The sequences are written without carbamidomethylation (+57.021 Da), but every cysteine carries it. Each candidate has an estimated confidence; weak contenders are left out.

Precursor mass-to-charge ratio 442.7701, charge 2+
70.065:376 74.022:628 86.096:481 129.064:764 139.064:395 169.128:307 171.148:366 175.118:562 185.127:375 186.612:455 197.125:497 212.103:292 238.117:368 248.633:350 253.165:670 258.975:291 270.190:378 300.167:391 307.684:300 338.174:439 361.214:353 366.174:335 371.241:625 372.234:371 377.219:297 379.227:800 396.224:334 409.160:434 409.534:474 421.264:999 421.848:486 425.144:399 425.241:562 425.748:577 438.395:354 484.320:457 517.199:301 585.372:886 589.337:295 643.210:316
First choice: GAK[+43.0058]TLPVR (85%)
Theoretical neutral mass: 883.5240 Da
Explained intensity: 25%
Backbone bonds with an ion: 5 of 7
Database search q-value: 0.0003
Protein: Cystathionine gamma-synthase (metC, I3R878)
Species: Haloferax mediterranei
Neutral mass: 883.526 Da
Stretches of unproven order: G1-A2, P6-V7
Ion assignments:
70.065 376 imm(P)
74.022 628 unknown
86.096 481 imm(L/I)
129.064 764 b2
139.064 395 unknown
169.128 307 unknown
171.148 366 unknown
175.118 562 y1
185.127 375 unknown
186.612 455 unknown
197.125 497 unknown
212.103 292 unknown
238.117 368 unknown
248.633 350 unknown
253.165 670 unknown
258.975 291 unknown
270.190 378 unknown
300.167 391 b3
307.684 300 unknown
338.174 439 unknown
361.214 353 unknown
366.174 335 unknown
371.241 625 y3
372.234 371 unknown
377.219 297 unknown
379.227 800 unknown
396.224 334 unknown
409.160 434 unknown
409.534 474 unknown
421.264 999 unknown
421.848 486 unknown
425.144 399 unknown
425.241 562 unknown
425.748 577 unknown
438.395 354 unknown
484.320 457 y4
517.199 301 unknown
585.372 886 y5
589.337 295 unknown
643.210 316 unknown

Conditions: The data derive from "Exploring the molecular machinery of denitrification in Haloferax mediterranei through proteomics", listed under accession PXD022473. The sample derives from Haloferax mediterranei ATCC 33500. Recorded for this sample: strain: R-4 (ATCC 33500); material: membrane fraction (detergent micelles); genotype: wild type; treatment: anaerobic with 50 mM nitrate (denitrifying); time: 6 days anaerobic incubation; medium: 20% salt water with 0.5% yeast extract; extract: Triton X-100 solubilised membrane proteins; method: reversed-phase peptide LC, positive ESI QTOF, Auto MS/MS. Protease used: trypsin. Fragmentation used: CID.